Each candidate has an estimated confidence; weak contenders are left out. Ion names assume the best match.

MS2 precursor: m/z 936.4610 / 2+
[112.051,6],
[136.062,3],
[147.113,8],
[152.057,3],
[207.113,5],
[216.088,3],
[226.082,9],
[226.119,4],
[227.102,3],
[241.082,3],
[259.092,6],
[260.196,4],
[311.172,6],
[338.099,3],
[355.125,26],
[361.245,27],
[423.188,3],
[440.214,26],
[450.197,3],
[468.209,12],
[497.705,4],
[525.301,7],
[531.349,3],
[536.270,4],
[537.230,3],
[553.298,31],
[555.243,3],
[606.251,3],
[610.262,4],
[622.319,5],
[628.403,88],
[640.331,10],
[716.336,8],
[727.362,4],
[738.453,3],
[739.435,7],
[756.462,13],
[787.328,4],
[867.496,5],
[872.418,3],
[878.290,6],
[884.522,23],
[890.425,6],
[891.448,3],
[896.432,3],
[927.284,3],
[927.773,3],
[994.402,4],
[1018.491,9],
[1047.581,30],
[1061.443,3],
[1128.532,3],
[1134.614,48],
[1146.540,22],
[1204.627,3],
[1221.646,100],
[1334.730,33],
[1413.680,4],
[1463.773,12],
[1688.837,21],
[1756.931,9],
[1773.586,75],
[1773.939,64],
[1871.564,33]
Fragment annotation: 147.113 = y(1) +K; 260.196 = y(2) +I; 361.245 = y(3) +T; 531.349 = y(5) +GI; 628.403 = y(6) +P; 756.462 = y(7) +Q; 884.522 = y(8) +Q; 1047.581 = y(9) +Y; 1134.614 = y(10) +S; 1221.646 = y(11) +S; 1334.730 = y(12) +L; 1463.773 = y(13) +E; 738.453 = y(7)-H2O; 739.435 = y(7)-NH3; 867.496 = y(8)-NH3; 1204.627 = y(11)-NH3; 311.172 = b(3)-H3PO4; 440.214 = b(4)-H3PO4; 553.298 = b(5)-H3PO4; 640.331 = b(6)-H3PO4; 727.362 = b(7)-H3PO4; 890.425 = b(8)-H3PO4; 1018.491 = b(9)-H3PO4; 1146.540 = b(10)-H3PO4; 226.119 = int QP
Proposed sequence: LS[Phospho]QELSSYQQPGITIK
How sure: 99%
Other contenders: none close
Modifications: phosphorylation on S2 | Elemental formula: C79H131N20O30P | Bond coverage: 12 of 15

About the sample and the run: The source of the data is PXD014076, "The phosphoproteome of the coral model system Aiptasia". The sample originates from Exaiptasia diaphana. Sample conditions: material: whole anemones; extract: TiO2 phosphopeptide enrichment after high pH fractionation. Proteins were digested with trypsin. Charge deconvolution was applied to those fragments whose charge was readable.